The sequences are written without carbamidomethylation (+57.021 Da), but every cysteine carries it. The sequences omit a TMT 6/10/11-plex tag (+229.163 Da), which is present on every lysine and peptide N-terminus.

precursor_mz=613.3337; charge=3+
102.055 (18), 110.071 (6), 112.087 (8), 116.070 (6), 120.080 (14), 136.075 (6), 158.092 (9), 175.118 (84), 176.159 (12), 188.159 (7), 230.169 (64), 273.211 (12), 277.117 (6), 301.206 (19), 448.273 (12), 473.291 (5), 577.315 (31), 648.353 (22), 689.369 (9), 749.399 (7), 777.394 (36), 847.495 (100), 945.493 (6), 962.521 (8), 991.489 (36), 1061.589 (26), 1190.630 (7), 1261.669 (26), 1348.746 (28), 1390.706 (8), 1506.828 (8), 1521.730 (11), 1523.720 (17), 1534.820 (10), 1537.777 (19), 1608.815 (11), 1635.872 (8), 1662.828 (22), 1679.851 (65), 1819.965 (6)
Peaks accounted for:
y4: 847.495
y1: 175.118
tag ion: 230.169
b5: 777.394
b7: 991.489
b3: 577.315
b8: 1348.746
y8: 1261.669
y6: 1061.589
b4: 648.353
y10: 1537.777
b1: 301.206
Imm-E: 102.055
Imm-F: 120.080
b2: 448.273
a1: 273.211
b9: 1534.820
y1-NH3: 158.092
a9: 1506.828
Imm-R-NH3: 112.087
y9: 1390.706
y5: 962.521
a5: 749.399
y7: 1190.630
y5-NH3: 945.493
int FE: 277.117
int DK: 473.291
Best hit: AFEAEVDKWER
Match confidence: 99%
Calculated monoisotopic mass: 1836.9776 Da
Precursor mass error: +0.9 ppm
Explained intensity: 77%
Bonds covered: 10 of 10
Organism: Nematostella vectensis
Observed mass: 1836.979 Da
Order not shown by the fragments: none

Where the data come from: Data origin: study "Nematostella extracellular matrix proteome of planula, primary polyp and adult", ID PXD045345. Sample from Nematostella vectensis. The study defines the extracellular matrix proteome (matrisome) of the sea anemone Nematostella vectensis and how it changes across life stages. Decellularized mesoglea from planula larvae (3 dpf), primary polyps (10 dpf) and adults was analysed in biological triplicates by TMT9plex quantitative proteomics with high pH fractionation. Experimental condition: material: decellularized mesoglea (extracellular matrix). Protease used: trypsin. MS instrument: Q Exactive.